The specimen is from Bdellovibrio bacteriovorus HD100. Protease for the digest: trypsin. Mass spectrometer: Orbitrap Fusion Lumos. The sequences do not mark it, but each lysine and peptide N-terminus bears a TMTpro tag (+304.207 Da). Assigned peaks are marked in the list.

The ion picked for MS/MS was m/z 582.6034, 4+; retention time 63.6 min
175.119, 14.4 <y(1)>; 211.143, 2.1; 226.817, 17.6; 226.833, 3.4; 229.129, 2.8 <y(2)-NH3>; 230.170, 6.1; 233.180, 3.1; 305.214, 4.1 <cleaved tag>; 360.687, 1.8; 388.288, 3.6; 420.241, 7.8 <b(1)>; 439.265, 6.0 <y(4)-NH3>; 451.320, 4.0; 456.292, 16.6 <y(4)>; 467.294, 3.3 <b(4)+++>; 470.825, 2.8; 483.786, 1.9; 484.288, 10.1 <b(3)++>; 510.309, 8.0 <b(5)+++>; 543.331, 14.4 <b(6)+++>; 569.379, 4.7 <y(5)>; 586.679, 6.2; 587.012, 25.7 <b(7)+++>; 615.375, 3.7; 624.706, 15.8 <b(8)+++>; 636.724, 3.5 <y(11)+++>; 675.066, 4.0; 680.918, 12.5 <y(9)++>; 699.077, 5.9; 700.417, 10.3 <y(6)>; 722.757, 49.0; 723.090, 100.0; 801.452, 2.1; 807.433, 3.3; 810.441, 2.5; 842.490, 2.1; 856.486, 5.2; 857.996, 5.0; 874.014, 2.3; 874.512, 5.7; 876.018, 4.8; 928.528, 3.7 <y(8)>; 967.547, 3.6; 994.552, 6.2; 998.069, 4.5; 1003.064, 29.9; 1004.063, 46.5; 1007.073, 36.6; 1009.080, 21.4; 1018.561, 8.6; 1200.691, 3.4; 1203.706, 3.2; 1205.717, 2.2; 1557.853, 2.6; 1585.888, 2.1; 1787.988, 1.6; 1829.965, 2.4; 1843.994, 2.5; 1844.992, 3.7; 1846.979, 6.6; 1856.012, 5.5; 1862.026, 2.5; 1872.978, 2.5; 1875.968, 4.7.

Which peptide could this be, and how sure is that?
DKDKEVMLPLAR, probability 99%